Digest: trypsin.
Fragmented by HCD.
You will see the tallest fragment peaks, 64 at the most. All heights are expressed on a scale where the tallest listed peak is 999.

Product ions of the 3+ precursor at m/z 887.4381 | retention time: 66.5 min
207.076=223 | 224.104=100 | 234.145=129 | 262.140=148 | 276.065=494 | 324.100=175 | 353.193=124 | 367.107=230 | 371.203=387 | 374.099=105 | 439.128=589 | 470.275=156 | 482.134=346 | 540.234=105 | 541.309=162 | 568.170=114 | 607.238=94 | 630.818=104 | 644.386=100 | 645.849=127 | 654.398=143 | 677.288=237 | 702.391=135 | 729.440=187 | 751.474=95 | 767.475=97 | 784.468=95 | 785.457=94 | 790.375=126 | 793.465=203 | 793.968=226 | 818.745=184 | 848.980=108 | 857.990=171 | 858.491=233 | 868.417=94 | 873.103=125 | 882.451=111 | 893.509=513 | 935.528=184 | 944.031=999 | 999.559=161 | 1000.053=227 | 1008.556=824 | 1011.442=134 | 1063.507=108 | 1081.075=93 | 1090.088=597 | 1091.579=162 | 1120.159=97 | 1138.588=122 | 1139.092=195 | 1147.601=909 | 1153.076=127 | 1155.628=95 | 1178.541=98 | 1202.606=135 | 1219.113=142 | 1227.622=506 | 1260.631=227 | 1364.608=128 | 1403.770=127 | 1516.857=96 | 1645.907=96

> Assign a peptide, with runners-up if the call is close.
(carb)-YC(cam)DYETAEQGLLNRHLLAVHSK
Posterior probability: 0.99

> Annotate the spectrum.
- y17++, 944.031
- y20++, 1147.601
- y18++, 1008.556
- y19++, 1090.088
- int(C(cam)DY), 439.128
- y16++, 893.509
- y21++, 1227.622
- int(C(cam)D), 276.065
- y3, 371.203
- b3, 482.134
- y15++ M+1, 858.491
- b2, 367.107
- y18-H2O++ M+1, 1000.053
- y14++ M+1, 793.968
- b1, 207.076
- y14++, 793.465
- y20-NH3++, 1139.092
- y13++, 729.440
- y21+++, 818.745
- y17-NH3++, 935.528
- y15++, 857.990
- y5, 541.309
- y18-H2O++, 999.559
- y4, 470.275
- y6, 654.398
- y21-NH3++, 1219.113
- y2, 234.145
- y3-H2O, 353.193
- y20-H2O++, 1138.588
- int(C(cam)DYE), 568.170
- y15-H2O++, 848.980
- y11++, 644.386
- y7, 767.475
- y14-H2O++, 784.468
- y19-H2O++, 1081.075